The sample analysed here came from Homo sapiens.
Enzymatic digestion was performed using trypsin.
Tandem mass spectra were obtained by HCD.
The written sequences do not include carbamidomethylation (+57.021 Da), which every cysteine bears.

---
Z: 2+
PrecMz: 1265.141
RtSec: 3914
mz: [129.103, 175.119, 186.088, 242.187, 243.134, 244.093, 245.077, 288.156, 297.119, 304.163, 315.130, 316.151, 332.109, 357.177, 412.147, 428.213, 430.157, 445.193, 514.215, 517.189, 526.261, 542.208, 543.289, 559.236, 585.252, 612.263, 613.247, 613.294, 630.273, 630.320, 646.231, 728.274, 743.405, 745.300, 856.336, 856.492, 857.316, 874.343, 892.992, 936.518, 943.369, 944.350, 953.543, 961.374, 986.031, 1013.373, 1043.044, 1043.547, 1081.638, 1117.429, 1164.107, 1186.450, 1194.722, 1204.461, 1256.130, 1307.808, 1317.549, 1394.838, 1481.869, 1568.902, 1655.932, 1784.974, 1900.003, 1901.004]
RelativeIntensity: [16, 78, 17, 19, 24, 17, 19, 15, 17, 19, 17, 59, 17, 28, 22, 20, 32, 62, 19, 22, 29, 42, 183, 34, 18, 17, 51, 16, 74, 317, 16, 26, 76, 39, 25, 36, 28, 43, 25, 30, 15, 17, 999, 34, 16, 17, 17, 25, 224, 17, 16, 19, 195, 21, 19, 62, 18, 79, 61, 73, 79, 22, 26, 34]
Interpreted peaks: 175.119 -> y1 | 186.088 -> internal NA | 242.187 -> internal LK | 243.134 -> internal IE | 244.093 -> internal EN | 245.077 -> internal DE | 288.156 -> a3 | 297.119 -> internal ENA-H2O | 304.163 -> y2 | 315.130 -> internal ENA | 316.151 -> b3 | 332.109 -> internal DES | 357.177 -> internal IEN | 428.213 -> internal IENA | 430.157 -> internal ENAD | 445.193 -> b4 | 526.261 -> y5-NH3 | 542.208 -> b5-NH3 | 543.289 -> y5 | 559.236 -> b5 | 612.263 -> b6-H2O | 613.247 -> b6-NH3 | 613.294 -> y6-NH3 | 630.273 -> b6 | 630.320 -> y6 | 728.274 -> b7-NH3 | 743.405 -> y7 | 745.300 -> b7 | 856.336 -> b8-H2O | 856.492 -> y8 | 857.316 -> b8-NH3 | 874.343 -> b8 | 892.992 -> y17^2 | 936.518 -> y9-NH3 | 943.369 -> b9-H2O | 944.350 -> b9-NH3 | 953.543 -> y9 | 961.374 -> b9 | 986.031 -> y19^2 | 1043.044 -> y20^2 | 1043.547 -> y20^2 13C | 1081.638 -> y10 | 1117.429 -> b11-H2O | 1164.107 -> y22^2 | 1194.722 -> y11 | 1204.461 -> b12-H2O | 1256.130 -> parent-H2O^2 | 1307.808 -> y12 | 1317.549 -> b13-H2O | 1394.838 -> y13 | 1481.869 -> y14 | 1568.902 -> y15 | 1655.932 -> y16 | 1784.974 -> y17 | 1900.003 -> y18 | 1901.004 -> y18 13C
Proposed peptide: SDIENADESSSSILKPLISPAAER
Reliability: 99%
Also possible: nothing close
PTMs: none; Elemental formula: C106H177N29O42; Matched intensity: 96%; Source protein: Electrogenic sodium bicarbonate cotransporter 1 (SLC4A4, Q9Y6R1); Location: 68-91; Species: Homo sapiens; Precursor neutral mass: 2528.267 Da